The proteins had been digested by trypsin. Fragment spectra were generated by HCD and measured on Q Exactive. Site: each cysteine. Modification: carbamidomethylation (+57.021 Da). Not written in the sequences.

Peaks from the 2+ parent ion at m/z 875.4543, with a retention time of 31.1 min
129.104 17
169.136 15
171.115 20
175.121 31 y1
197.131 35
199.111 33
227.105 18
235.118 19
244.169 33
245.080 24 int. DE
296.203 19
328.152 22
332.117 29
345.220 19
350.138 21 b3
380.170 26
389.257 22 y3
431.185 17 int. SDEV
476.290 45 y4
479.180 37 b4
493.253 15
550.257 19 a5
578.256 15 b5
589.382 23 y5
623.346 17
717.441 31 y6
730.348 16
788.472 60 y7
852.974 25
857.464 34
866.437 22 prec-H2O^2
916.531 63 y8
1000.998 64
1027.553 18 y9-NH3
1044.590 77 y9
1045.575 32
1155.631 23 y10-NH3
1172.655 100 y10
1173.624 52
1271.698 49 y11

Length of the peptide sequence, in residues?
The peptide has 15 residues.

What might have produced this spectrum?
FSDEVQQQAQLSTIR
Match confidence: 99%

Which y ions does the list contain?
y1, y3, y4, y5, y6, y7, y8, y9, y10 and y11.

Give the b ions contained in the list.
b3, b4 and b5.

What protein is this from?
Eukaryotic translation initiation factor 3 subunit L (EIF3L, Q9Y262), residues 447 to 461.

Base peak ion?
The m/z 1172.655 peak is y10, meaning the last 10 residues (QQQAQLSTIR), charge 1+.